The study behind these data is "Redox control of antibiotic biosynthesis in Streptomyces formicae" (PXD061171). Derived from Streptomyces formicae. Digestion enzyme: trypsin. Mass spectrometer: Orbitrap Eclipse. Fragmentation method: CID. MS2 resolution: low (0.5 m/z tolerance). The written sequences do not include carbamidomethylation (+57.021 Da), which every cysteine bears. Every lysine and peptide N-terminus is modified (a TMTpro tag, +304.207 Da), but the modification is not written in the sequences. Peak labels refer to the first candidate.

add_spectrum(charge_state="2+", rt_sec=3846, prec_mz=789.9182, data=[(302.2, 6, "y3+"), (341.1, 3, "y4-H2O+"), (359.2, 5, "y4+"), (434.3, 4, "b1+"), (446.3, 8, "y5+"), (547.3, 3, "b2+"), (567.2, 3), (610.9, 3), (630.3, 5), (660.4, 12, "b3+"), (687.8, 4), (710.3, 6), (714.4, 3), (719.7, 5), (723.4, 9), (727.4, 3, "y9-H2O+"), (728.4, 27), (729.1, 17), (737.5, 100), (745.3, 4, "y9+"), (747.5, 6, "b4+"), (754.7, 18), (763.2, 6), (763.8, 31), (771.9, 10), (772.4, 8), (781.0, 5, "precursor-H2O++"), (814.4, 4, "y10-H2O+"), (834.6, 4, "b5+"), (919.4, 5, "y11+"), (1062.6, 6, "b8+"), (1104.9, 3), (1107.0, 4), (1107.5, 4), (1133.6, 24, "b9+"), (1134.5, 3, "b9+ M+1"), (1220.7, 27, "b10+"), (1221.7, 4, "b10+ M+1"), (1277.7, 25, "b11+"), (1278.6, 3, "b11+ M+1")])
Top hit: ELLSSGGNASGPVS
ID confidence: 99%
Calculated monoisotopic mass: 1577.8222 Da | Precursor error: -0.2 ppm | Share of listed intensity explained: 38% | Bonds covered: 9 of 13 | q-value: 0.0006 | Observed mass: 1577.822 Da | Termini: one end was not made by the enzyme